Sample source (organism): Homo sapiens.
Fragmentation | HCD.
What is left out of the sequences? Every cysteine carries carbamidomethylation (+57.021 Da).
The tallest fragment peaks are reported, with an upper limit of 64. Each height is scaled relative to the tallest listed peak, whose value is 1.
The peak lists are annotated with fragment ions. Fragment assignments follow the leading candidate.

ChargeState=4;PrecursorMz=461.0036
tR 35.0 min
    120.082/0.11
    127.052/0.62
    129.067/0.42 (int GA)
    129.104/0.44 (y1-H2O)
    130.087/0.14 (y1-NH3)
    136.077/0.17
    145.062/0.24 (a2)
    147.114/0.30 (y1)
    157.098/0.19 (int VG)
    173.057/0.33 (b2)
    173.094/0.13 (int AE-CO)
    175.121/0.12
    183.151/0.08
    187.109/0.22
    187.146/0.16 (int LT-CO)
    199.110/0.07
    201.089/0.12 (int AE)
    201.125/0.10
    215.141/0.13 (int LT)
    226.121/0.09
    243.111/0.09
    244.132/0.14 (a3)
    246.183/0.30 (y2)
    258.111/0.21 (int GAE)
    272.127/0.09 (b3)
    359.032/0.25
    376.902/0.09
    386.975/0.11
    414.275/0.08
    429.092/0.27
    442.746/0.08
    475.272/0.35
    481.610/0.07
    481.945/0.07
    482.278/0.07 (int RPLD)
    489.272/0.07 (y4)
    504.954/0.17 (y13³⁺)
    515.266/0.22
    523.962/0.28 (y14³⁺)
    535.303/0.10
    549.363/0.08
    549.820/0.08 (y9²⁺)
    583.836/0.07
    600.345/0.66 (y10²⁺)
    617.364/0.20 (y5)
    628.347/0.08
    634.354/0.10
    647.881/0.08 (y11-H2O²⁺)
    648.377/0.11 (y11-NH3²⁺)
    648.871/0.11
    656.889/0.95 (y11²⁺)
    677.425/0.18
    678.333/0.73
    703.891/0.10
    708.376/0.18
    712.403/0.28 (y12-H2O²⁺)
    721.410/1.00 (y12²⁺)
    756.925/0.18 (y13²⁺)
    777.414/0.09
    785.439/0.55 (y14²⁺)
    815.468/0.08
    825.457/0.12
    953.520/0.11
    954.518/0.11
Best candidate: GDVGAELTRPLDKNEVK (prob. 0.99)
Elemental formula: C78H133N23O28 | Precursor error: +8.8 ppm | Matched intensity: 59% | Cleavages seen: 11 of 16 | Stretches of unproven order: G1-D2, R9-D12, N14-E15